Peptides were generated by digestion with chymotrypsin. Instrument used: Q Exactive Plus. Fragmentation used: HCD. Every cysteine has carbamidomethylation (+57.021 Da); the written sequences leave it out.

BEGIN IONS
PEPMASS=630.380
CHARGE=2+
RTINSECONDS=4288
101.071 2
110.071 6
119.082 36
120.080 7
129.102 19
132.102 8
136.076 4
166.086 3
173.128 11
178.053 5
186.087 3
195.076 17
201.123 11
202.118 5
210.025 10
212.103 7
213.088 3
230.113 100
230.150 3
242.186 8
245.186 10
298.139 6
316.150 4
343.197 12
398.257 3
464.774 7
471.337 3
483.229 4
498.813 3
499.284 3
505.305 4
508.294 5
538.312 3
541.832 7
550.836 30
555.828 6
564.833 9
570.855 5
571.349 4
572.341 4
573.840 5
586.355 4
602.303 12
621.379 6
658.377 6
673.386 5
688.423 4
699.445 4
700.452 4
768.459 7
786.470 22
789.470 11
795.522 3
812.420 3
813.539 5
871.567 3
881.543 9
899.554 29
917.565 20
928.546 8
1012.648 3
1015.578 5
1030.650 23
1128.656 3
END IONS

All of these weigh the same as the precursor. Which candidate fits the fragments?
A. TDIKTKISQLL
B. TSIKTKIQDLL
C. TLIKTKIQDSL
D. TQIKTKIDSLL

D
b and y ions with a match: 6 for A, 6 for B, 3 for C and 15 for D.

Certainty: secure
Matched peaks: imm. Q (101.07) | y1+ (132.10) | int SL-CO (173.13) | int SL (201.12) | a2+ (202.12) | b2-H2O+ (212.10) | b2-NH3+ (213.09) | b2+ (230.11) | int KT (230.15) | int IK (242.19) | y2+ (245.19) | int IDS-H2O (298.14) | int IDS (316.15) | b3+ (343.20) | b7-H2O++ (398.26) | b8++ (464.77) | b9-H2O++ (499.28) | b9++ (508.29) | b10-H2O++ (555.83) | b10++ (564.83) | y10-H2O++ (570.86) | y10-NH3++ (571.35) | b5+ (572.34) | parent-H2O++ (621.38) | y6+ (688.42) | y7+ (789.47) | y8-H2O+ (899.55) | y8+ (917.57) | b8+ (928.55) | y9-H2O+ (1012.65) | b9+ (1015.58) | y9+ (1030.65) | b10+ (1128.66)